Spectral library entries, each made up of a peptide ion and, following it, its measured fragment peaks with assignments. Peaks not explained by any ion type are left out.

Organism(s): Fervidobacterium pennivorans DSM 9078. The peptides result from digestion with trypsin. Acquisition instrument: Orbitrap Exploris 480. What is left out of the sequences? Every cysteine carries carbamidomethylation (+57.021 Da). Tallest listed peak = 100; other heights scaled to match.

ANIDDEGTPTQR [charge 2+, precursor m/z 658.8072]
m/z = 158.093, rel = 8, annotation = a2
m/z = 169.061, rel = 26, annotation = b2-NH3
m/z = 175.118, rel = 21, annotation = y1
m/z = 186.087, rel = 100, annotation = b2
m/z = 200.139, rel = 12, annotation = internal NI-CO
m/z = 228.136, rel = 3, annotation = internal NI
m/z = 229.118, rel = 4, annotation = internal ID
m/z = 282.145, rel = 5, annotation = b3-NH3
m/z = 299.171, rel = 6, annotation = b3
m/z = 303.177, rel = 5, annotation = y2
m/z = 344.147, rel = 6, annotation = internal IDD
m/z = 484.254, rel = 7, annotation = y4-NH3
m/z = 501.277, rel = 46, annotation = y4
m/z = 602.331, rel = 11, annotation = y5
m/z = 788.391, rel = 38, annotation = y7
m/z = 903.416, rel = 43, annotation = y8
m/z = 1000.432, rel = 6, annotation = y9-H2O
m/z = 1001.427, rel = 7, annotation = y9-H2O iso1
m/z = 1018.441, rel = 79, annotation = y9
m/z = 1131.528, rel = 26, annotation = y10
Certainty: secure, 99%

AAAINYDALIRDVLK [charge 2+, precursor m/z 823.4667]
m/z = 129.102, rel = 13, annotation = y1-H2O
m/z = 130.086, rel = 14, annotation = y1-NH3
m/z = 136.075, rel = 5, annotation = Imm-Y
m/z = 143.081, rel = 47, annotation = b2
m/z = 147.113, rel = 31, annotation = y1
m/z = 157.133, rel = 18, annotation = internal AI-CO
m/z = 185.128, rel = 8, annotation = internal AI
m/z = 214.118, rel = 100, annotation = b3
m/z = 228.134, rel = 9, annotation = internal IN
m/z = 250.119, rel = 4, annotation = internal NY-CO
m/z = 256.165, rel = 4, annotation = internal AAI
m/z = 260.197, rel = 17, annotation = y2
m/z = 278.113, rel = 5, annotation = internal NY
m/z = 299.170, rel = 7, annotation = internal AIN
m/z = 299.208, rel = 23, annotation = a4
m/z = 327.202, rel = 12, annotation = b4
m/z = 359.265, rel = 6, annotation = y3
m/z = 393.137, rel = 4, annotation = internal NYD
m/z = 424.218, rel = 7, annotation = b5-NH3
m/z = 441.245, rel = 5, annotation = b5
m/z = 604.306, rel = 3, annotation = b6
m/z = 630.392, rel = 13, annotation = y5
m/z = 660.371, rel = 11, annotation = y11 2+
m/z = 716.911, rel = 12, annotation = y12 2+
m/z = 743.478, rel = 13, annotation = y6
m/z = 752.428, rel = 9, annotation = y13 2+
m/z = 814.952, rel = 5, annotation = precursor-NH3 2+
m/z = 856.560, rel = 12, annotation = y7
m/z = 927.598, rel = 41, annotation = y8
m/z = 1025.603, rel = 4, annotation = y9-NH3
m/z = 1042.623, rel = 46, annotation = y9
m/z = 1188.671, rel = 3, annotation = y10-NH3
m/z = 1205.690, rel = 42, annotation = y10
m/z = 1287.670, rel = 14, annotation = b12
m/z = 1301.720, rel = 4, annotation = y11-H2O
m/z = 1302.707, rel = 13, annotation = y11-NH3
m/z = 1319.731, rel = 77, annotation = y11
m/z = 1358.746, rel = 6, annotation = a13
m/z = 1386.738, rel = 10, annotation = b13
m/z = 1432.817, rel = 10, annotation = y12
m/z = 1499.822, rel = 9, annotation = b14
m/z = 1503.860, rel = 5, annotation = y13
Certainty: secure, 99%

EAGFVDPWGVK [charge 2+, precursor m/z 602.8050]
m/z = 120.081, rel = 100, annotation = Imm-F
m/z = 129.102, rel = 7, annotation = y1-H2O
m/z = 130.086, rel = 5, annotation = y1-NH3
m/z = 147.113, rel = 12, annotation = y1
m/z = 159.092, rel = 2, annotation = Imm-W
m/z = 173.092, rel = 33, annotation = a2
m/z = 177.102, rel = 27, annotation = internal GF-CO
m/z = 183.076, rel = 26, annotation = b2-H2O
m/z = 201.086, rel = 11, annotation = b2
m/z = 205.097, rel = 9, annotation = internal GF
m/z = 219.149, rel = 5, annotation = internal FV-CO
m/z = 240.098, rel = 3, annotation = b3-H2O
m/z = 246.181, rel = 2, annotation = y2
m/z = 247.143, rel = 2, annotation = internal FV
m/z = 256.144, rel = 4, annotation = internal PW-CO
m/z = 258.108, rel = 8, annotation = b3
m/z = 276.134, rel = 3, annotation = internal AGF
m/z = 284.138, rel = 5, annotation = internal PW
m/z = 293.671, rel = 1, annotation = y5 2+
m/z = 303.203, rel = 18, annotation = y3
m/z = 304.165, rel = 2, annotation = internal GFV
m/z = 341.161, rel = 10, annotation = internal PWG
m/z = 362.168, rel = 2, annotation = internal FVD
m/z = 377.179, rel = 5, annotation = a4
m/z = 387.167, rel = 10, annotation = b4-H2O
m/z = 399.165, rel = 2, annotation = internal DPW
m/z = 405.173, rel = 2, annotation = b4
m/z = 440.228, rel = 10, annotation = internal PWGV
m/z = 456.186, rel = 6, annotation = internal DPWG
m/z = 489.281, rel = 8, annotation = y4
m/z = 586.334, rel = 85, annotation = y5
m/z = 683.350, rel = 3, annotation = y6-H2O
m/z = 701.361, rel = 30, annotation = y6
m/z = 800.428, rel = 37, annotation = y7
m/z = 947.494, rel = 6, annotation = y8
m/z = 1004.519, rel = 19, annotation = y9
Certainty: secure, 99%

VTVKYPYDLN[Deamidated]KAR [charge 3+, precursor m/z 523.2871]
m/z = 136.076, rel = 70, annotation = Imm-Y
m/z = 173.128, rel = 60, annotation = a2
m/z = 175.119, rel = 35, annotation = y1
m/z = 183.113, rel = 19, annotation = b2-H2O
m/z = 201.123, rel = 42, annotation = b2
m/z = 374.252, rel = 26, annotation = y3
m/z = 492.282, rel = 15, annotation = internal TVKY
m/z = 570.788, rel = 24, annotation = y9 2+
m/z = 591.353, rel = 12, annotation = b5
m/z = 602.363, rel = 26, annotation = y5
m/z = 634.839, rel = 12, annotation = y10 2+
m/z = 635.338, rel = 15, annotation = y10 2+ iso1
m/z = 717.382, rel = 48, annotation = y6
m/z = 880.452, rel = 22, annotation = y7
m/z = 977.504, rel = 100, annotation = y8
m/z = 1140.570, rel = 28, annotation = y9
Certainty: probable, 95%